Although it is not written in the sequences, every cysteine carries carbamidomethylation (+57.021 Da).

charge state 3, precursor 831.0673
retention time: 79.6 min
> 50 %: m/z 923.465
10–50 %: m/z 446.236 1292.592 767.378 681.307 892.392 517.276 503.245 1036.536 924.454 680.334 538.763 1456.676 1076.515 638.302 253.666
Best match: HGTQQEPNLASEYLGVSYAPSSR
Conf.: 0.99
Close rivals: nothing close
PTMs: none | Intensity explained: 84% | Backbone bonds with an ion: 11 of 22 | From protein: Hyaluronan/mRNA-binding protein domain-containing protein (BV898_13592, A0A1W0WAC0) | Position in protein: 481-503 | Protein's organism: Hypsibius exemplaris | Precursor neutral mass: 2490.180 Da | Residues the ladder does not order: H1-E6, P7-N8, S11-E12, G15-V16, P20-R23
Identified fragments: y(4) (446.24), b(9)++ (503.25), y(5) (517.28), b(10)++ (538.76), y(6) (680.33), b(6) (681.31), y(7) (767.38), b(8) (892.39), y(9) (923.47), y(10) (1036.54), b(10) (1076.52), b(12) (1292.59)

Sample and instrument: The study's record names Ramazzottius varieornatus and Hypsibius exemplaris. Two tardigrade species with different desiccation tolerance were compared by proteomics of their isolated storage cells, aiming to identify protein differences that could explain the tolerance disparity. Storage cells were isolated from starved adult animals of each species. Recorded for this sample: material: storage cells; treatment: starved 48 h. Protease for the digest: trypsin. Peptides were fragmented with HCD and the spectra were recorded on Orbitrap Exploris 480.